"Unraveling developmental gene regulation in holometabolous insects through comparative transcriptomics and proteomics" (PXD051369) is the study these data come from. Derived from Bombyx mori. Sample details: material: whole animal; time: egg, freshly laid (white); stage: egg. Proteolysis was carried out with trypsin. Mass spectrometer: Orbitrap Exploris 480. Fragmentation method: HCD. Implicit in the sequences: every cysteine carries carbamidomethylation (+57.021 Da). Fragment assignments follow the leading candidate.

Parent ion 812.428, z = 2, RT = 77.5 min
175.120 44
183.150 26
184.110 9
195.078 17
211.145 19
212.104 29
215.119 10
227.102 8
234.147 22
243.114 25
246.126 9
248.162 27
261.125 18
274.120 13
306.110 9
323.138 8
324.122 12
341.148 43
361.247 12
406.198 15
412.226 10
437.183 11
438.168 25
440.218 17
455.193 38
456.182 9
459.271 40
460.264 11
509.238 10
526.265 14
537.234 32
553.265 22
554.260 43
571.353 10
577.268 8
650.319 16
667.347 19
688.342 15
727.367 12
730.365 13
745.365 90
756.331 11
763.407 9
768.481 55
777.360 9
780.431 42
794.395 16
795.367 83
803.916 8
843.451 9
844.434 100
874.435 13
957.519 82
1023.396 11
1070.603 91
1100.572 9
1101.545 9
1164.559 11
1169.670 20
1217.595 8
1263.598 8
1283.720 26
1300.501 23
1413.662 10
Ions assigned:
m/z 175.12: y1
m/z 459.27: y5
m/z 688.34: y8
m/z 745.37: y9
m/z 844.43: y10
m/z 957.52: y11
m/z 1070.60: y12
m/z 1169.67: y13
m/z 1283.72: y14
m/z 212.10: b2
m/z 341.15: b3
m/z 455.19: b4
m/z 554.26: b5
m/z 667.35: b6
m/z 780.43: b7
m/z 195.08: b2-NH3
m/z 323.14: b3-H2O
m/z 324.12: b3-NH3
m/z 437.18: b4-H2O
m/z 438.17: b4-NH3
m/z 537.23: b5-NH3
m/z 650.32: b6-NH3
m/z 763.41: b7-NH3
m/z 184.11: a2
m/z 526.27: a5
m/z 803.92: prec-NH3++
m/z 227.10: PE internal
m/z 440.22: PENV internal
Suggested sequence: NPENVLIVGGGDGGVAR
Confidence: near certain
Modifications: none
Calculated mass: 1622.8376 Da
Matched intensity: 60%
Backbone bonds with an ion: 10 of 16
Neutral mass: 1622.841 Da